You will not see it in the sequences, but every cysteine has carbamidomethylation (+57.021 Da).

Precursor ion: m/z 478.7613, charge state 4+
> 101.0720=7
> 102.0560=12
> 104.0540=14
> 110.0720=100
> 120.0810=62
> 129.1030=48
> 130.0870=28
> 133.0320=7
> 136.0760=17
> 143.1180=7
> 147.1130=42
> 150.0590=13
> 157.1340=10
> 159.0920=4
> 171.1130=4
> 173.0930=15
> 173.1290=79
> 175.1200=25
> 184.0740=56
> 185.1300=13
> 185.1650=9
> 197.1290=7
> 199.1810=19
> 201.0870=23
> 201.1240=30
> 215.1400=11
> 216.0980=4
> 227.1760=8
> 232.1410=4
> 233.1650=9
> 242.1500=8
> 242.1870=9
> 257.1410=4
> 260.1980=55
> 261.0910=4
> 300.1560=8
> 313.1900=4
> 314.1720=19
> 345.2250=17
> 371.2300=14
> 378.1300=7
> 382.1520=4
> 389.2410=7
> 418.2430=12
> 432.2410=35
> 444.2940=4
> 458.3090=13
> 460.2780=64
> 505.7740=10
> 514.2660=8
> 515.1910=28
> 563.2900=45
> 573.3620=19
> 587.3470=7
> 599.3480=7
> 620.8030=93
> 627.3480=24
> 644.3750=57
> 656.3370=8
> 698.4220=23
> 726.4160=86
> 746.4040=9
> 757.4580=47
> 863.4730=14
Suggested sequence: DRELLVHFDDVIAELK - 99%
Modifications: none; Calculated mass: 1911.0102 Da; Precursor mass error: +3.1 ppm; Matched intensity: 65%; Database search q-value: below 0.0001; Residues the ladder does not order: D1-L4
Labelled peaks:
ion	m/z
Imm-E	102.0560
Imm-H	110.0720
Imm-F	120.0810
y1-H2O	129.1030
y1-NH3	130.0870
y1	147.1130
int. IA-CO	157.1340
int. AE-CO	173.0930
int. IA	185.1300
int. LL-CO	199.1810
int. AE	201.0870
int. LL	227.1760
y2-H2O	242.1870
y2	260.1980
int. IAE	314.1720
y3-H2O	371.2300
int. FDD	378.1300
y3	389.2410
b7++	432.2410
y4	460.2780
b8++	505.7740
b4	514.2660
int. HFDD	515.1910
b9++	563.2900
y5	573.3620
a5	599.3480
b10++	620.8030
b5	627.3480
a6	698.4220
b6	726.4160
b7	863.4730

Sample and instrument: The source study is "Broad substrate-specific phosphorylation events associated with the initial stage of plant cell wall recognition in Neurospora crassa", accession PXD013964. Sample species: Neurospora crassa. Conditions of this sample: strain: FGSC 2489; genotype: wild type; medium: Vogel's salts, pre-grown on 2% sucrose; treatment: cellobiose; dose: 0.5%; time: 2 minute. Protein digestion was performed with trypsin. Data acquired on Q Exactive.